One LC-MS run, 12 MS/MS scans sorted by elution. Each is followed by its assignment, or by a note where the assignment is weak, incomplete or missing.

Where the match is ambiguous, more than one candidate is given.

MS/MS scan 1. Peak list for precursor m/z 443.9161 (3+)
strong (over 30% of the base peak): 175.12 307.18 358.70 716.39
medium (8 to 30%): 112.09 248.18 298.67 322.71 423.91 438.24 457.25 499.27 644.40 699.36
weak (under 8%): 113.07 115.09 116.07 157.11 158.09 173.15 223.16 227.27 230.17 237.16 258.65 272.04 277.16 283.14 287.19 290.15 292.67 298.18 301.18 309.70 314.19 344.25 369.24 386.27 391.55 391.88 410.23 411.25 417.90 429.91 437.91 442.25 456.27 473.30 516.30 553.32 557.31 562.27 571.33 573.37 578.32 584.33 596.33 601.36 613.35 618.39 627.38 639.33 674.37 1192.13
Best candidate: unidentified

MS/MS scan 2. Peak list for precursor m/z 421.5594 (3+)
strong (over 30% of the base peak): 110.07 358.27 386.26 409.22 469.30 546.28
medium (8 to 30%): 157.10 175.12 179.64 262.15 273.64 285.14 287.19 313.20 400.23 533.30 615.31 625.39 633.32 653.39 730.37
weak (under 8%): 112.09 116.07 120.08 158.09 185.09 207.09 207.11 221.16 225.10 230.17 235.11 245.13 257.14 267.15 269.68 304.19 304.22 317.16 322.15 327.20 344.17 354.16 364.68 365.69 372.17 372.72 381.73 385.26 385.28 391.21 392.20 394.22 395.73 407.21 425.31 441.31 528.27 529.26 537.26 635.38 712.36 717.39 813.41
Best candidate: [+229.1629]-GVM[+15.9949]PSHFSR 0.99
Theoretical neutral mass: 1261.6440 Da
Share of listed intensity explained: 87%
Protein match: Small ribosomal subunit protein eS19 (RPS19, P39019)
Residues: 86-94
Marked peaks: {"175.12": "y1", "262.15": "y2", "409.22": "y3", "546.28": "y4", "273.64": "y4++", "633.32": "y5", "317.16": "y5++", "730.37": "y6", "365.69": "y6++", "287.19": "b1", "386.26": "b2", "533.30": "b3", "717.39": "b5", "158.09": "y1-NH3", "245.13": "y2-NH3", "391.21": "y3-H2O", "392.20": "y3-NH3", "528.27": "y4-H2O", "529.26": "y4-NH3", "615.31": "y5-H2O", "712.36": "y6-H2O", "813.41": "y7-CH4SO", "469.30": "b3-CH4SO", "653.39": "b5-CH4SO", "358.27": "a2", "400.23": "p-CH4SO+++", "157.10": "int PS-CO", "185.09": "int PS", "207.09": "int SH-H2O", "207.11": "int FS-CO", "225.10": "int SH", "235.11": "int FS", "257.14": "int HF-CO", "285.14": "int HF", "322.15": "int PSH", "344.17": "int VM[+15.9949]P", "354.16": "int SHF-H2O", "372.17": "int SHF", "110.07": "imm H", "112.09": "imm R-NH3", "120.08": "imm F", "230.17": "cleaved tag"}

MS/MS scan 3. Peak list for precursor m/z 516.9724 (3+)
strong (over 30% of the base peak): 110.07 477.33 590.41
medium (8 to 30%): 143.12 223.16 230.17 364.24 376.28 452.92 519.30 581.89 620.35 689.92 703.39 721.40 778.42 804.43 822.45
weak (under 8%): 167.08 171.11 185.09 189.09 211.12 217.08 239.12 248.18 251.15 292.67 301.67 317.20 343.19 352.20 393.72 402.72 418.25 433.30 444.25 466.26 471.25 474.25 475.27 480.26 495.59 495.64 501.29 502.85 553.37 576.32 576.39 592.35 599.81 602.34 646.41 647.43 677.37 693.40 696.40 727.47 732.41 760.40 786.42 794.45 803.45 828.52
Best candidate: [+229.1629]-STPSESPRTK[+229.1629] at M+1 0.98
Theoretical neutral mass: 1546.8721 Da
Share of listed intensity explained: 23%
Protein match: EF-hand calcium-binding domain-containing protein 7 (EFCAB7, A8K855)
Residues: 16-25
Marked peaks: {"376.28": "y1", "477.33": "y2", "317.20": "b1", "418.25": "b2", "602.34": "b4", "230.17": "cleaved tag"}

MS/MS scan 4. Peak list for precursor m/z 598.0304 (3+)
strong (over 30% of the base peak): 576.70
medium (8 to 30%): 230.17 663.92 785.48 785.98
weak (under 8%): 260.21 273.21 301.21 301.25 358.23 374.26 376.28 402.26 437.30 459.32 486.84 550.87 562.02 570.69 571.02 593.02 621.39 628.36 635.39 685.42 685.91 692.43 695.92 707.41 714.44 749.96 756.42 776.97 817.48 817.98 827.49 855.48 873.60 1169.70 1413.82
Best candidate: [+229.1629]-ATPEQVGK[+229.1629]M[+15.9949]K[+229.1629] 0.90
Theoretical neutral mass: 1791.0533 Da
Share of listed intensity explained: 66%
Protein match: X-ray repair cross-complementing protein 6 (XRCC6, P12956)
Residues: 454-463
Marked peaks: {"376.28": "y1", "695.92": "y8++", "301.21": "b1", "402.26": "b2", "628.36": "b4", "756.42": "b5", "855.48": "b6", "635.39": "b8++", "459.32": "y2-CH4SO", "873.60": "y4-CH4SO", "663.92": "y8-CH4SO++", "273.21": "a1", "374.26": "a2", "827.49": "a6", "576.70": "p-CH4SO+++", "230.17": "cleaved tag"}

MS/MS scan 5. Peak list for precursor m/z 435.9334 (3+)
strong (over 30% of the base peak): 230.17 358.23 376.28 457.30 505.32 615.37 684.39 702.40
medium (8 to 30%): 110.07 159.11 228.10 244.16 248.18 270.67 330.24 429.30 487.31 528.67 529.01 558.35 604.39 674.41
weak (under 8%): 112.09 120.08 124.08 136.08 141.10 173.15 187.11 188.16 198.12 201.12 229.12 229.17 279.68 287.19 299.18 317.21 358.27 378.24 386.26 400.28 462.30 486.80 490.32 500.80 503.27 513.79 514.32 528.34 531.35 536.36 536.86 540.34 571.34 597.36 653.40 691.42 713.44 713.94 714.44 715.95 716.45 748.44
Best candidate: [+229.1629]-GAVTGSVEK[+229.1629] 0.99
Theoretical neutral mass: 1304.7706 Da
Share of listed intensity explained: 72%
Protein match: Perilipin-2 (PLIN2, Q99541)
Residues: 143-151
Marked peaks: {"376.28": "y1", "505.32": "y2", "604.39": "y3", "691.42": "y4", "748.44": "y5", "287.19": "b1", "358.23": "b2", "457.30": "b3", "558.35": "b4", "615.37": "b5", "702.40": "b6", "358.27": "y1-H2O", "487.31": "y2-H2O", "244.16": "y2-H2O++", "540.34": "b4-H2O", "597.36": "b5-H2O", "684.39": "b6-H2O", "330.24": "a2", "429.30": "a3", "674.41": "a6", "653.40": "p++", "159.11": "int SV-CO", "187.11": "int SV", "201.12": "int VT", "229.12": "int VE", "230.17": "cleaved tag"}

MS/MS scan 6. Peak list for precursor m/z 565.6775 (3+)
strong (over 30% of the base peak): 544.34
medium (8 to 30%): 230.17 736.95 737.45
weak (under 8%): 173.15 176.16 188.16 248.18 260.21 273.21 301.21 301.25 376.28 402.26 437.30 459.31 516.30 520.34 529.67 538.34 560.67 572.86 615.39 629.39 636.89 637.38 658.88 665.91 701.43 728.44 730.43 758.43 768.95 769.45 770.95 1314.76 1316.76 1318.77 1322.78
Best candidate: [+229.1629]-ATGGLEGK[+229.1629]M[+15.9949]K[+229.1629] 0.90
Theoretical neutral mass: 1694.0005 Da
Share of listed intensity explained: 56%
Protein match: Neuroblast differentiation-associated protein AHNAK (AHNAK, Q09666)
Residues: 475-484
Marked peaks: {"376.28": "y1", "301.21": "b1", "402.26": "b2", "516.30": "b4", "629.39": "b5", "758.43": "b6", "459.31": "y2-CH4SO", "273.21": "a1", "730.43": "a6", "544.34": "p-CH4SO+++", "230.17": "cleaved tag"}

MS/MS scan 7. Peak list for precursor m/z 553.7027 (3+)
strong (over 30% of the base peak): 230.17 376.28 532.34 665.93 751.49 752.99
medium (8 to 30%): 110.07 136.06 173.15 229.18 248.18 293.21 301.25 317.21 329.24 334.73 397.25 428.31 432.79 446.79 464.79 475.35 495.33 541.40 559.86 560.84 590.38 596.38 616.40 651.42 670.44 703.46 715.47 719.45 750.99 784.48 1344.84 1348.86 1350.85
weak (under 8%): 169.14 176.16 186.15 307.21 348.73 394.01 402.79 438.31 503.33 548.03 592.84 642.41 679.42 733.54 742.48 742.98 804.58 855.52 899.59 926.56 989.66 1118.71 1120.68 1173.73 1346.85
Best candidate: [+229.1629]-VVLENAAK[+229.1629]K[+229.1629] 0.99
Theoretical neutral mass: 1658.0699 Da
Share of listed intensity explained: 35%
Protein match: Exosome complex component 10 (EXOSC10, Q01780)
Residues: 771-779
Marked peaks: {"376.28": "y1", "733.54": "y2", "804.58": "y3", "402.79": "y3++", "438.31": "y4++", "989.66": "y5", "495.33": "y5++", "1118.71": "y6", "559.86": "y6++", "616.40": "y7++", "665.93": "y8++", "329.24": "b1", "428.31": "b2", "541.40": "b3", "670.44": "b4", "784.48": "b5", "855.52": "b6", "926.56": "b7", "642.41": "b8++", "301.25": "a1", "548.03": "p-NH3+++", "230.17": "cleaved tag"}

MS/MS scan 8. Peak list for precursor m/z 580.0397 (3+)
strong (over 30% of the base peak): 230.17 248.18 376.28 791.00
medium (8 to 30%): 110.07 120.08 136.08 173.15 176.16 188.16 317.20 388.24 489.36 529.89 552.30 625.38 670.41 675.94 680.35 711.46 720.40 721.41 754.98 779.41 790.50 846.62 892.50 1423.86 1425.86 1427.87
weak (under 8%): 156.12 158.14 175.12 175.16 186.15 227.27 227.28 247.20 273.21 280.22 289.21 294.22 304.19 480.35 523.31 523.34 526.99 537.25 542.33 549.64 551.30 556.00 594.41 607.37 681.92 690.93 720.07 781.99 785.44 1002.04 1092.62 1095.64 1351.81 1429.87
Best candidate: [+229.1629]-SAYEVIK[+229.1629]LK[+229.1629] 0.99
Theoretical neutral mass: 1737.1009 Da
Share of listed intensity explained: 40%
Marked peaks: {"376.28": "y1", "489.36": "y2", "846.62": "y3", "480.35": "y4++", "529.89": "y5++", "594.41": "y6++", "675.94": "y7++", "711.46": "y8++", "317.20": "b1", "388.24": "b2", "551.30": "b3", "680.35": "b4", "779.41": "b5", "892.50": "b6", "625.38": "b7++", "681.92": "b8++", "289.21": "a1", "523.31": "a3", "136.08": "imm Y", "230.17": "cleaved tag"}

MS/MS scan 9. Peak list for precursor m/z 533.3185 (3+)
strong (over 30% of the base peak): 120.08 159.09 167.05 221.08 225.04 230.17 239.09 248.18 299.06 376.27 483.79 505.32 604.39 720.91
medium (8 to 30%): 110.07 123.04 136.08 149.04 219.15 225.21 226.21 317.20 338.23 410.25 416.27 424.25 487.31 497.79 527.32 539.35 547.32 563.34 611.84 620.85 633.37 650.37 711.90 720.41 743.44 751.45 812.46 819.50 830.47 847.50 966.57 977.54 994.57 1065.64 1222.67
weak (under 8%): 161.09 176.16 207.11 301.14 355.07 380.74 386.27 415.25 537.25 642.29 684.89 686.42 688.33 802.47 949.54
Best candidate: [+229.1629]-RIGFGSFVEK[+229.1629] 0.50 or [+229.1629]-RLGFGSFVEK[+229.1629] 0.50
Marked peaks under the best match: {"376.27": "y1", "505.32": "y2", "604.39": "y3", "751.45": "y4", "386.27": "b1", "380.74": "b5++", "847.50": "b6", "424.25": "b6++", "994.57": "b7", "497.79": "b7++", "547.32": "b8++", "1222.67": "b9", "611.84": "b9++", "487.31": "y2-H2O", "539.35": "b3-NH3", "686.42": "b4-NH3", "743.44": "b5-NH3", "830.47": "b6-NH3", "415.25": "b6-H2O++", "977.54": "b7-NH3", "819.50": "a6", "966.57": "a7", "527.32": "p-H2O+++", "120.08": "imm F", "230.17": "cleaved tag"}

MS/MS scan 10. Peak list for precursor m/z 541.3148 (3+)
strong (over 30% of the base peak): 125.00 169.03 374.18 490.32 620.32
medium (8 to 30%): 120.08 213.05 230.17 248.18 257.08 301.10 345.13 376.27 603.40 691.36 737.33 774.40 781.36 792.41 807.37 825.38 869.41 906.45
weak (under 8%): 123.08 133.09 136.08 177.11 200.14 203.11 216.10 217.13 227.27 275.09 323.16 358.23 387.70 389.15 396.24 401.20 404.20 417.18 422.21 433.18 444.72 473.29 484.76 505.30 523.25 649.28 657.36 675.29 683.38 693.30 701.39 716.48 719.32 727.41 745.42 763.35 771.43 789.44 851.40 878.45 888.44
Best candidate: [+229.1629]-AGFDATNILNK[+229.1629] 0.99
Theoretical neutral mass: 1620.9241 Da
Share of listed intensity explained: 34%
Protein match: T-complex protein 1 subunit eta (CCT7, Q99832)
Residues: 453-463
Marked peaks: {"376.27": "y1", "490.32": "y2", "603.40": "y3", "716.48": "y4", "358.23": "b2", "505.30": "b3", "620.32": "b4", "691.36": "b5", "792.41": "b6", "906.45": "b7", "473.29": "y2-NH3", "774.40": "b6-H2O", "888.44": "b7-H2O", "878.45": "a7", "120.08": "imm F", "230.17": "cleaved tag"}

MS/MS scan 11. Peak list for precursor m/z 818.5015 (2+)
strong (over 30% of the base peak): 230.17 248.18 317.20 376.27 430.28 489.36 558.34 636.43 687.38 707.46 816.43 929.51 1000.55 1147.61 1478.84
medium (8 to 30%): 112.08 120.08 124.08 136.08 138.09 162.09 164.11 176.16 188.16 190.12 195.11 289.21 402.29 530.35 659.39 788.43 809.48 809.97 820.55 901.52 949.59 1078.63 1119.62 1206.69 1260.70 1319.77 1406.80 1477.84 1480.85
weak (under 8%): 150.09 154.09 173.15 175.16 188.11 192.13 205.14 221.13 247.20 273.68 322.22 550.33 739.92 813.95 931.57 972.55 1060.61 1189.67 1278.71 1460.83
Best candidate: [+229.1629]-SLQEEIAFLK[+229.1629] 0.99
Theoretical neutral mass: 1634.9649 Da
Share of listed intensity explained: 72%
Protein match: Vimentin (VIM, P08670)
Residues: 226-235
Marked peaks: {"376.27": "y1", "489.36": "y2", "636.43": "y3", "707.46": "y4", "820.55": "y5", "949.59": "y6", "1078.63": "y7", "1206.69": "y8", "1319.77": "y9", "317.20": "b1", "430.28": "b2", "558.34": "b3", "687.38": "b4", "816.43": "b5", "929.51": "b6", "1000.55": "b7", "1147.61": "b8", "1260.70": "b9", "931.57": "y6-H2O", "1060.61": "y7-H2O", "1189.67": "y8-NH3", "289.21": "a1", "402.29": "a2", "530.35": "a3", "659.39": "a4", "788.43": "a5", "901.52": "a6", "972.55": "a7", "1119.62": "a8", "809.48": "p-H2O++", "809.97": "p-NH3++", "120.08": "imm F", "230.17": "cleaved tag"}

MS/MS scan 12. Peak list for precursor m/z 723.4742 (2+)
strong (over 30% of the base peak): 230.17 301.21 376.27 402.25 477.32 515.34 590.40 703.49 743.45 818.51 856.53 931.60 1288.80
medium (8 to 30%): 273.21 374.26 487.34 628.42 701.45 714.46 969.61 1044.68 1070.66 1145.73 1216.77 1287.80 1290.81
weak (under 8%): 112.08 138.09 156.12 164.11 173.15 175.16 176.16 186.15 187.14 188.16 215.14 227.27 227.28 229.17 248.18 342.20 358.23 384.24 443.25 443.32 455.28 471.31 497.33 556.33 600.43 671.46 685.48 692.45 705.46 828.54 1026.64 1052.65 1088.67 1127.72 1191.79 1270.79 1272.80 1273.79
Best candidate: [+229.1629]-ATIIDILTK[+229.1629] 0.99
Theoretical neutral mass: 1444.9271 Da
Share of listed intensity explained: 79%
Protein match: Annexin A1 (ANXA1, P04083)
Residues: 63-71
Marked peaks: {"376.27": "y1", "477.32": "y2", "590.40": "y3", "703.49": "y4", "818.51": "y5", "931.60": "y6", "1044.68": "y7", "1145.73": "y8", "301.21": "b1", "402.25": "b2", "515.34": "b3", "628.42": "b4", "743.45": "b5", "856.53": "b6", "969.61": "b7", "1070.66": "b8", "685.48": "y4-H2O", "1127.72": "y8-H2O", "384.24": "b2-H2O", "497.33": "b3-H2O", "1052.65": "b8-H2O", "273.21": "a1", "374.26": "a2", "487.34": "a3", "600.43": "a4", "828.54": "a6", "714.46": "p-H2O++", "187.14": "int TI-CO", "215.14": "int TI", "342.20": "int IID", "443.25": "int TIID", "455.28": "int IIDI", "230.17": "cleaved tag"}

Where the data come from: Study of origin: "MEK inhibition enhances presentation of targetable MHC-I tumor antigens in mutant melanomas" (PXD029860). Sample organism: Homo sapiens. Sample conditions: strain: SK-MEL-28; material: melanoma cells. Digested with trypsin. Acquisition: HCD on Orbitrap Exploris 480.